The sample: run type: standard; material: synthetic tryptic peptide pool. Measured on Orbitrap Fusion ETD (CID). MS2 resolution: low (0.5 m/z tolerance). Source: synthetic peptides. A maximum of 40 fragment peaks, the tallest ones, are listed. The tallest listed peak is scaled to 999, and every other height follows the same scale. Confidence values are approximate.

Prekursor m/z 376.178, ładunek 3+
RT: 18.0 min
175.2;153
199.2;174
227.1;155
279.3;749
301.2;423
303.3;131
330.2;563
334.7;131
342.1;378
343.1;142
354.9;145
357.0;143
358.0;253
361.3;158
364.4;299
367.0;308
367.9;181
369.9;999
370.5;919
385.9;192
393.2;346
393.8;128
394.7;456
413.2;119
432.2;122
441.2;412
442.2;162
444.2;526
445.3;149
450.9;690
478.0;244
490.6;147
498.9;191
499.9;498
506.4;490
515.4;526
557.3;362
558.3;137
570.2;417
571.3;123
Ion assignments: y(3) = 444.2, y(4) = 557.3, y(4)^2 = 279.3, y(6)^2 = 393.2, y(7)^2 = 450.9, y(8)^2 = 515.4, b(2) = 227.1, b(4) = 441.2, b(5) = 570.2, b(8)^2 = 490.6, a(2) = 199.2, b(3) or b(6)^2 = 342.1, b(7)-H2O^2 or a(4) = 413.2, p-H2O^3 = 370.5, b(4) 13C = 442.2, y(3) 13C = 445.3, y(4) 13C = 558.3, b(5) 13C = 571.3
Sequence: PEDVELC(cam)HK
Confidence: very high
Chemical formula: C47H75N13O17S | Calculated mass: 1125.5125 Da | Matched intensity: 51% | Bond coverage: 7 of 8 | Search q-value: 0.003 | Peptide ends: one end was not made by the enzyme